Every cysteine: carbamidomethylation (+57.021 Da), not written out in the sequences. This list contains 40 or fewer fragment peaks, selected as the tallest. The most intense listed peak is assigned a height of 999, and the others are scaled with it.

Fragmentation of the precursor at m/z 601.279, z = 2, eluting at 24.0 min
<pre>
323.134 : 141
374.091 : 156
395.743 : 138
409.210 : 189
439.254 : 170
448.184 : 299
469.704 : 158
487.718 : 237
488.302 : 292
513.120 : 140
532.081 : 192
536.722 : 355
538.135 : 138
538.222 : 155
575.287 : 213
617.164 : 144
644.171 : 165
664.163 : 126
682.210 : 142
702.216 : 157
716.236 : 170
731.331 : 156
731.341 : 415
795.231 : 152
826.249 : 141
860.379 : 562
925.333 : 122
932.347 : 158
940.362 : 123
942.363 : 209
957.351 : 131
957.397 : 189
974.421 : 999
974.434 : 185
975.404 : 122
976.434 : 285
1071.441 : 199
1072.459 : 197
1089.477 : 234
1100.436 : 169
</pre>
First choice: LNNEY(+79.97)EVIK
Probability correct: 0.99
PTMs: phosphorylation on Y5 | Molecular formula: C50H81N12O20P | Share of listed intensity explained: 37% | Bonds covered: 5 of 8 | Source protein: Thyroid receptor-interacting protein 11 (TRIP11, Q15643) | Taxon: Homo sapiens | Stretches of unproven order: L1-N2, E6-V7, I8-K9
Peak identities:
487.72,y(7)++
488.30,y(4)
731.34,y(5)
860.38,y(6)
925.33,b(7)-NH3
942.36,b(7)
957.40,y(7)-NH3
974.42,y(7)
1071.44,y(8)-NH3

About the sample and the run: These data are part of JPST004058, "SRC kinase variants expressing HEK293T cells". Species: Homo sapiens. Conditions of this sample: strain: HEK293T; material: cell lysate; extract: TiO2 phosphopeptide enrichment. The digest was prepared with trypsin.